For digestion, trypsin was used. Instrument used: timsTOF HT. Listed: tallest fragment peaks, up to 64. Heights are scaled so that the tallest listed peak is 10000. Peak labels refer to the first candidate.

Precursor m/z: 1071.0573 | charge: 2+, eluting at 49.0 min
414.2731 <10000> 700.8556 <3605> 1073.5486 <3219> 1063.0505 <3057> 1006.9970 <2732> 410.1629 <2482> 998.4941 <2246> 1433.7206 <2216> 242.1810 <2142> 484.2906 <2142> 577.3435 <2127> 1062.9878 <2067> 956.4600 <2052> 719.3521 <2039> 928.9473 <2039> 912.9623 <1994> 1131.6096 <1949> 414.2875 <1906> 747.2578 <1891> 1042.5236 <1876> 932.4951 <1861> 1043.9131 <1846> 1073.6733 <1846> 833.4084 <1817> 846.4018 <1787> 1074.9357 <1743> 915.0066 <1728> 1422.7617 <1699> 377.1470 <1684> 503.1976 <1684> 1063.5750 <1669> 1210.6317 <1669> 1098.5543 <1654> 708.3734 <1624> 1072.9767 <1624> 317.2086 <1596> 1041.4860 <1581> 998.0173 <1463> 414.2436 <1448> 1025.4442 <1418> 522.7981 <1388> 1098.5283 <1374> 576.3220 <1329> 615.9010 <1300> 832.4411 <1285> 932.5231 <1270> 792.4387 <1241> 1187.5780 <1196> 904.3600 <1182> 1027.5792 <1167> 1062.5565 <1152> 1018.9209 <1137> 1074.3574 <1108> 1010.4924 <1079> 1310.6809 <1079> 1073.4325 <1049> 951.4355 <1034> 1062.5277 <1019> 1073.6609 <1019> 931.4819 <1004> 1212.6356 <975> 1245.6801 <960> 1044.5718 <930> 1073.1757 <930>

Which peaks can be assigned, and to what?
414.27 (y4); 577.34 (y5); 708.37 (y6); 719.35 (b6); 832.44 (b7); 912.96 (b17^2); 931.48 (b8); 998.02 (b19^2); 1010.49 (y10); 1044.57 (b9); 1062.56 (parent-NH3^2); 1131.61 (b10); 1210.63 (y12); 1245.68 (b12); 1422.76 (y14); 1433.72 (b14)

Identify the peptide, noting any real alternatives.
{"RDLYGNIVLSGGSTMYPGLK": "99%"}

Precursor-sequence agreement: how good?
The deviation from the calculated m/z of 1071.0566 is +0.6 ppm.